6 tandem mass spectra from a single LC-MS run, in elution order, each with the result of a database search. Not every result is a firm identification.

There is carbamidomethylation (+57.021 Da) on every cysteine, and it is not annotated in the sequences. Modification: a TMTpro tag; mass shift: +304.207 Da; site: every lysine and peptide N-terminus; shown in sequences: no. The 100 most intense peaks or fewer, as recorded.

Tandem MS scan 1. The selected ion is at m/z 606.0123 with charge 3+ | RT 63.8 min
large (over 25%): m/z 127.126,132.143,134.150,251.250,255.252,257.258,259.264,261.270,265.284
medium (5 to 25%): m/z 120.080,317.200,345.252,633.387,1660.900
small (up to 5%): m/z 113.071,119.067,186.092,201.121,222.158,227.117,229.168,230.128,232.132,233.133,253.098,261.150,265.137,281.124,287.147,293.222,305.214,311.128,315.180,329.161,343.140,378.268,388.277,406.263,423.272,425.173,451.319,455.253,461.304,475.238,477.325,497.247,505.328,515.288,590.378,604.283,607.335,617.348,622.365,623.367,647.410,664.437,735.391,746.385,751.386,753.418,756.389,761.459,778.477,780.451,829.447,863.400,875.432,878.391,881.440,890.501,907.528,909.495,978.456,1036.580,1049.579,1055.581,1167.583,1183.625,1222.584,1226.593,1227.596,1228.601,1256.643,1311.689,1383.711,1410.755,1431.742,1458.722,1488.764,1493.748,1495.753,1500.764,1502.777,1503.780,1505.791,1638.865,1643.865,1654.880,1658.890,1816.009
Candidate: TVQFEENGRK
Confidence in the match: good, 90%
Species: Cricetulus griseus
Fragment matches:
m/z 120.080: imm F
m/z 127.126: reporter ion
m/z 132.143: reporter ion
m/z 134.150: reporter ion
m/z 305.214: tag ion
m/z 378.268: a1
m/z 406.263: b1
m/z 451.319: y1
m/z 477.325: a2
m/z 505.328: b2
m/z 633.387: b3
m/z 647.410: y3-NH3
m/z 664.437: y3
m/z 761.459: y4-NH3
m/z 778.477: y4
m/z 780.451: b4
m/z 890.501: y5-NH3
m/z 907.528: y5
m/z 909.495: b5
m/z 1036.580: y6
m/z 1183.625: y7
m/z 1311.689: y8
m/z 1410.755: y9
m/z 1816.009: prec

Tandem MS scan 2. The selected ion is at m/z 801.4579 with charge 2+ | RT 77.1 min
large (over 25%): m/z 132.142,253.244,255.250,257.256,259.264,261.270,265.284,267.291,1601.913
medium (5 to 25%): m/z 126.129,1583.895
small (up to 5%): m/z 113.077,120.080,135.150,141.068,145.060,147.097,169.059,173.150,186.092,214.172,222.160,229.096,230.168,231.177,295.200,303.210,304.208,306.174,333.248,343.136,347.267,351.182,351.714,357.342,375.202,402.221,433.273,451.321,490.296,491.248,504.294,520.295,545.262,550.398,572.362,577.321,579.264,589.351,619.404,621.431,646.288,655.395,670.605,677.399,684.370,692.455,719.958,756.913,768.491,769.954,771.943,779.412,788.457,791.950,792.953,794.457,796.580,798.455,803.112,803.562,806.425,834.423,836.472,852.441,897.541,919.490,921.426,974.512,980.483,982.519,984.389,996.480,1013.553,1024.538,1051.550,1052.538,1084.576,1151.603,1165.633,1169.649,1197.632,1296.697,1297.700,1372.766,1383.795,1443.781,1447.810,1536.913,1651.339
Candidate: QSGQEFAVK
Confidence in the match: good, 90%
Species: Cricetulus griseus
Fragment matches:
m/z 120.080: imm F
m/z 126.129: reporter ion
m/z 132.142: reporter ion
m/z 135.150: reporter ion
m/z 433.273: b1
m/z 451.321: y1
m/z 504.294: y6-H2O^2
m/z 550.398: y2
m/z 577.321: b3
m/z 621.431: y3
m/z 768.491: y4
m/z 834.423: b5
m/z 897.541: y5
m/z 1024.538: a7
m/z 1052.538: b7
m/z 1151.603: b8
m/z 1169.649: y8
m/z 1601.913: prec

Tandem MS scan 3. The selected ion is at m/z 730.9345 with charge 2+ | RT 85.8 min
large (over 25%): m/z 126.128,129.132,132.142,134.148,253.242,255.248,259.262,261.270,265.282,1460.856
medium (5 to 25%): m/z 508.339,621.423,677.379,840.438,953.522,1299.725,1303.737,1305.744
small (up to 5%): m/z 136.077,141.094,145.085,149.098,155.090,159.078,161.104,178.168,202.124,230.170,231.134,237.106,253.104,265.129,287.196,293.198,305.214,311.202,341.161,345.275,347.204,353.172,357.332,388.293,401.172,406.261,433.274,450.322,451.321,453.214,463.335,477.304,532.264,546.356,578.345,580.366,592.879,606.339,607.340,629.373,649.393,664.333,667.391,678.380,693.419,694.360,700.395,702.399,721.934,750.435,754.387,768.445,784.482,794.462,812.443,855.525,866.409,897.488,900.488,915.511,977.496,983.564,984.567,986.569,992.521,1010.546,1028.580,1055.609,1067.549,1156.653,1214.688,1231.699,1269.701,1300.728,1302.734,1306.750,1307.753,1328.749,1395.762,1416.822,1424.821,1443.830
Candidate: QIFTSEK
Confidence in the match: good, 90%
Fragment matches:
m/z 126.128: reporter ion
m/z 129.132: reporter ion
m/z 132.142: reporter ion
m/z 134.148: reporter ion
m/z 305.214: tag ion
m/z 433.274: b1
m/z 451.321: y1
m/z 546.356: b2
m/z 580.366: y2
m/z 649.393: y3-H2O
m/z 667.391: y3
m/z 693.419: b3
m/z 721.934: prec-H2O^2
m/z 750.435: y4-H2O
m/z 768.445: y4
m/z 794.462: b4
m/z 897.488: y5-H2O
m/z 915.511: y5
m/z 992.521: b6-H2O
m/z 1010.546: b6
m/z 1028.580: y6
m/z 1460.856: prec

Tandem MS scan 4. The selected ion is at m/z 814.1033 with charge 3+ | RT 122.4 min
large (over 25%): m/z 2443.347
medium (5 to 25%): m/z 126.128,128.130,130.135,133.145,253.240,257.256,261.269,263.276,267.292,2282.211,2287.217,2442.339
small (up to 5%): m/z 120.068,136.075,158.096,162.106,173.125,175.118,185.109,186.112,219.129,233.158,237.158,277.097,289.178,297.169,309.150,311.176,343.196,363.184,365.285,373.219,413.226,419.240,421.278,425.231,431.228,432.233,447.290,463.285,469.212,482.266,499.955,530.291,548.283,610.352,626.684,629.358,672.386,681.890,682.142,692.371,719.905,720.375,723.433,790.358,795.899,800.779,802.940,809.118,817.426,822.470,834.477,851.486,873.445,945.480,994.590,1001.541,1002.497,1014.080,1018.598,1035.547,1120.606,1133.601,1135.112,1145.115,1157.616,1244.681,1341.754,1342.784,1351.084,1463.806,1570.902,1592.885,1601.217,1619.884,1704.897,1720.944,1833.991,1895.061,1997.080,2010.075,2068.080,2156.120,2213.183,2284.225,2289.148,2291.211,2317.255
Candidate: TGPCPQGPPPEVVIYQQLR
Confidence in the match: tentative, 60%
Fragment matches:
m/z 126.128: reporter ion
m/z 128.130: reporter ion
m/z 130.135: reporter ion
m/z 133.145: reporter ion
m/z 136.075: imm Y
m/z 175.118: y1
m/z 463.285: b2
m/z 692.371: a4
m/z 719.905: y12^2
m/z 720.375: b4
m/z 817.426: b5
m/z 945.480: b6
m/z 1002.497: b7
m/z 1018.598: y8
m/z 1244.681: y10
m/z 1341.754: y11
m/z 1720.944: y15

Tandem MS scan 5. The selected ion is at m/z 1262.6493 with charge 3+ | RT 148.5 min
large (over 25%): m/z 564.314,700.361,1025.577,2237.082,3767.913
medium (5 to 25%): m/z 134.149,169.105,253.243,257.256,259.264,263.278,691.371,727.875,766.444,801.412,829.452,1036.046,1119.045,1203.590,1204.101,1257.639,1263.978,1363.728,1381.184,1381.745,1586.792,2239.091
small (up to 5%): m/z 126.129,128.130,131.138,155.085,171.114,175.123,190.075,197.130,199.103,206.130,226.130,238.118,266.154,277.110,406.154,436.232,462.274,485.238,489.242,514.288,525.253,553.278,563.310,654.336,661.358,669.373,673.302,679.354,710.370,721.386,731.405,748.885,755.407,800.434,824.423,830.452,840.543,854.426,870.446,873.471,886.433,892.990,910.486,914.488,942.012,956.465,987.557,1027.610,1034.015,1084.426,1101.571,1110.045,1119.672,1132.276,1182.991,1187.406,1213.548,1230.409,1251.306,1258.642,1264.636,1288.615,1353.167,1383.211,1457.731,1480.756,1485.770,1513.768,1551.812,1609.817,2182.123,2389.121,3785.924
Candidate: GAMPPAPVPTGTPAPPGPATMMPDGTLGLTPPTTER
Confidence in the match: good, 90%
Species: Cricetulus griseus
Fragment matches:
m/z 126.129: reporter ion
m/z 128.130: reporter ion
m/z 131.138: reporter ion
m/z 134.149: reporter ion
m/z 171.114: internal LG
m/z 197.130: internal PV
m/z 462.274: internal PPAPV
m/z 564.314: b3
m/z 661.358: b4
m/z 679.354: y13^2
m/z 700.361: y6
m/z 727.875: y14^2
m/z 801.412: y7
m/z 829.452: b6
m/z 830.452: b6+i
m/z 914.488: y8
m/z 1025.577: b8
m/z 1110.045: y22-H2O^2
m/z 1119.045: y22^2
m/z 1363.728: b12-H2O
m/z 1381.184: y28^2
m/z 1381.745: b12
m/z 2237.082: y22
m/z 3785.924: prec

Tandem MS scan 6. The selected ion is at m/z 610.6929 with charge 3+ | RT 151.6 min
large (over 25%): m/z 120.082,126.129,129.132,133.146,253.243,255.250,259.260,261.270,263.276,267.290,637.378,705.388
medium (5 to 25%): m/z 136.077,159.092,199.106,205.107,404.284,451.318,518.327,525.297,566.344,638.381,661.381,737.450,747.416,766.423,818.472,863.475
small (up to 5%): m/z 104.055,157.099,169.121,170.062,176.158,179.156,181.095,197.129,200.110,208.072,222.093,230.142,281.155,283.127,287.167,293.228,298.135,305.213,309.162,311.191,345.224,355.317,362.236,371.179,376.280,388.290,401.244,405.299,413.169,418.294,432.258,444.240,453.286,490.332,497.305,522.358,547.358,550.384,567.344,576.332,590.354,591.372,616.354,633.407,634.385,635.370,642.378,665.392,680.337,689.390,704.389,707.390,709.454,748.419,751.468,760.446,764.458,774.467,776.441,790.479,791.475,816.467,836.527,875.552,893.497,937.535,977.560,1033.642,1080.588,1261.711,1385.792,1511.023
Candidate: GYIVVEDLWK
Confidence in the match: good, 90%
Species: Cricetulus griseus
Fragment matches:
m/z 126.129: reporter ion
m/z 129.132: reporter ion
m/z 133.146: reporter ion
m/z 136.077: imm Y
m/z 159.092: imm W
m/z 305.213: tag ion
m/z 362.236: b1
m/z 451.318: y1
m/z 497.305: a2
m/z 525.297: b2
m/z 709.454: a4
m/z 737.450: b4
m/z 836.527: b5
m/z 1080.588: b7
Probably co-isolated: VWDLFPEADK [z=3] - y2 566.344, y3 637.378, b3 705.388, y4 766.423, b4 818.472, y5 863.475

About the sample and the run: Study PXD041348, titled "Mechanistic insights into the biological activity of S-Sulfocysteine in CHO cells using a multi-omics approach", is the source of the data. The biological source of the sample is Cricetulus griseus. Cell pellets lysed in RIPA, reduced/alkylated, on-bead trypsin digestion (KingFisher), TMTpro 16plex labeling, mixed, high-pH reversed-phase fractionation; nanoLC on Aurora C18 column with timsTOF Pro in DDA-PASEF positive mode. Recorded for this sample: run type: fraction series; strain: CHO-K1 GS; material: cells; extract: tryptic peptides, high pH reversed-phase fraction; fraction: fraction 3. The enzyme used for digestion was trypsin. Measured on timsTOF Pro.